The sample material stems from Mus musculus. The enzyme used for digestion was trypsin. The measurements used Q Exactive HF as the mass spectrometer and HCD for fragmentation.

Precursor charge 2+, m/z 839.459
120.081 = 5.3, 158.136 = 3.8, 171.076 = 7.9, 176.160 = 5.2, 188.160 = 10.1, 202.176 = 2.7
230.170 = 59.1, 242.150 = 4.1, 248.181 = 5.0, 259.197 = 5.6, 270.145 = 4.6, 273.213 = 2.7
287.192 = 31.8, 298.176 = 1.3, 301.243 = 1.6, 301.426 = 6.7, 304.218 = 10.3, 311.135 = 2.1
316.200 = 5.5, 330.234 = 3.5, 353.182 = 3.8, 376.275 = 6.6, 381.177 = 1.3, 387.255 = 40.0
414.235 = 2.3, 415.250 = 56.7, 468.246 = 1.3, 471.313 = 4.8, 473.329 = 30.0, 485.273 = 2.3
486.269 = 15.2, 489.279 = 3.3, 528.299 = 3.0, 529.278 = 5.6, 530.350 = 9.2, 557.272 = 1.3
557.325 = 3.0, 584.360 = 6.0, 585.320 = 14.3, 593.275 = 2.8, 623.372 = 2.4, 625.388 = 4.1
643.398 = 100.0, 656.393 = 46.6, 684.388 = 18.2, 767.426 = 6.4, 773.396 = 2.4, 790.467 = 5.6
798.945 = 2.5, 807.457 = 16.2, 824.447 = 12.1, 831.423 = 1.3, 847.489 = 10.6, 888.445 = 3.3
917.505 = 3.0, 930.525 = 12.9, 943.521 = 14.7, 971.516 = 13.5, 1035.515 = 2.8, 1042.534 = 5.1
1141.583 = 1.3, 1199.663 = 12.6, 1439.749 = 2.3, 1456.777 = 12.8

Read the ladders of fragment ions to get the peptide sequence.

The precursor ion at m/z 839.459 carries charge 2+, so its neutral mass is 1676.903 Da.

Series: y; read from: C-terminus; start: water plus a proton (19.018):
y1 376.275: +357.257 = K(+229.16)
y2 473.329: +97.054 = P
y3 530.350: +57.021 = G
y4 643.398: +113.048 = P(+15.99)
y5 790.467: +147.069 = F
y6 847.489: +57.022 = G
Last y ion to whole peptide (MH+): 830.42 = an unresolved gap

Start at 1.007 (a proton) and follow the b series from the N-terminus:
b1 287.192: +286.185 = G with the terminal +229.16
b2 415.250: +128.058 = Q
b3 528.299: +113.049 = P(+15.99)
b4 585.320: +57.021 = G
b5 684.388: +99.068 = V
b6 831.423: +147.035 = M(+15.99)
b7 888.445: +57.022 = G
b8 1035.515: +147.070 = F

With a calculated mass of 1676.896 Da, [TMT6plex]-GQP[Oxidation]GVM[Oxidation]GFP[Oxidation]GPK[TMT6plex] is the matched peptide.

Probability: 90%
Interpreted peaks: 120.08 F immonium | 171.08 int(P[Oxidation]G) | 230.17 tag ion | 259.20 a1 | 270.15 int(P[Oxidation]GV) | 287.19 b1 | 376.28 y1 | 387.26 a2 | 415.25 b2 | 473.33 y2 | 528.30 b3 | 530.35 y3 | 557.33 a4 | 585.32 b4 | 625.39 y4-H2O | 643.40 y4 | 656.39 a5 | 684.39 b5 | 767.43 b6-CH4SO | 790.47 y5 | 807.46 p-CH4SO 2+ | 824.45 b7-CH4SO | 831.42 b6 | 847.49 y6 | 888.45 b7 | 930.53 y7-CH4SO | 971.52 b8-CH4SO | 1035.52 b8 | 1141.58 b10-CH4SO | 1199.66 y10-CH4SO